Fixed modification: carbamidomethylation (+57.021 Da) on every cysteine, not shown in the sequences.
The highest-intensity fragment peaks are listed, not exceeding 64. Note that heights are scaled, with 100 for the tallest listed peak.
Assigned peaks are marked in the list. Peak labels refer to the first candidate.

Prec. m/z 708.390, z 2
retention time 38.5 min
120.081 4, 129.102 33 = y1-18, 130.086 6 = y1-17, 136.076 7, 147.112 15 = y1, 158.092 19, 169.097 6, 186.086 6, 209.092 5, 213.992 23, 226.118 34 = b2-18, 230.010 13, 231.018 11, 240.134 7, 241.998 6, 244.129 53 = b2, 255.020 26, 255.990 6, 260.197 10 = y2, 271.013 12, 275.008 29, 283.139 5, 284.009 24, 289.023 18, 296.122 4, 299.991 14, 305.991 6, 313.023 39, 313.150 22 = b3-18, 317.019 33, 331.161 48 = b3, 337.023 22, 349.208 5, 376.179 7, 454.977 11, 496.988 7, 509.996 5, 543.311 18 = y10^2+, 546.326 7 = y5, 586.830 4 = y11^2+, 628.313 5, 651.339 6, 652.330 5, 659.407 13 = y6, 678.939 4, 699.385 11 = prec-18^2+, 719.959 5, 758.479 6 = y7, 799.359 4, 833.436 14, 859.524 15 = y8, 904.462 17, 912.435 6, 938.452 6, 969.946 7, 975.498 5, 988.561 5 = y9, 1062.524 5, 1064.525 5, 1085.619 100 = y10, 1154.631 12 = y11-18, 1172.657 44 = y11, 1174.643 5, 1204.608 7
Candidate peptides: {"DKSPETVLQSAIK": 0.99}
PTMs: none; Molecular formula: C61H106N16O22; Calculated mass: 1414.7668 Da; Explained intensity: 49%; Source protein: Ubiquitin carboxyl-terminal hydrolase 25 (USP25, Q9UHP3); Protein positions: 770-782; Precursor neutral mass: 1414.765 Da

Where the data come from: The biological material was derived from Homo sapiens. Fragmentation was carried out by HCD.